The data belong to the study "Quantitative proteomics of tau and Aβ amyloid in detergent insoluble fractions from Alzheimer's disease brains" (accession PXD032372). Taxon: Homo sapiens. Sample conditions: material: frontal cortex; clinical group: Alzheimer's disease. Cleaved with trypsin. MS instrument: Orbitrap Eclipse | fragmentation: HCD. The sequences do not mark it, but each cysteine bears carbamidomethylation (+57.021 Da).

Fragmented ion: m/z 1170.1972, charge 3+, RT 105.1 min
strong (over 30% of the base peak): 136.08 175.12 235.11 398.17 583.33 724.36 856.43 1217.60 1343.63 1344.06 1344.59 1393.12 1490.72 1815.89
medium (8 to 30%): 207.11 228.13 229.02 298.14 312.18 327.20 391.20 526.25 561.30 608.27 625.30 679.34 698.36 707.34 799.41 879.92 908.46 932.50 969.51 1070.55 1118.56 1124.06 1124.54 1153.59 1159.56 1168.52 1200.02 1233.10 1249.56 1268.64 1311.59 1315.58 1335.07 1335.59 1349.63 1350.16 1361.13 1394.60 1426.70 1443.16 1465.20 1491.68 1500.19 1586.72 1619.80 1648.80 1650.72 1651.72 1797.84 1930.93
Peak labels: 136.08 [imm Y], 175.12 [y1], 207.11 [a2], 228.13 [int(LN)], 235.11 [b2], 312.18 [y2], 327.20 [int(LNV)], 391.20 [y7-H2O++], 398.17 [b3], 583.33 [y5], 608.27 [b5-NH3], 625.30 [b5], 698.36 [y6], 707.34 [b6-NH3], 724.36 [b6], 799.41 [y7], 856.43 [y8], 969.51 [y9], 1070.55 [y10], 1200.02 [y22++], 1217.60 [y11], 1249.56 [y23++], 1315.58 [y12-NH3], 1335.07 [y25-NH3++], 1393.12 [y26++], 1490.72 [y14], 1586.72 [y15-CH4SO], 1650.72 [y15], 1651.72 [y15 M+1]
Candidate: YAYLNVVGMVGSIDNDFCGTDM(ox)TIGTDSALHR - 99%
Monoisotopic mass: 3507.5745 Da
Intensity explained: 57%
Backbone bonds with an ion: 17 of 31
Protein match: ATP-dependent 6-phosphofructokinase, platelet type (PFKP, Q01813)
Protein positions: 162-193
Species: Homo sapiens
Neutral mass: 3507.570 Da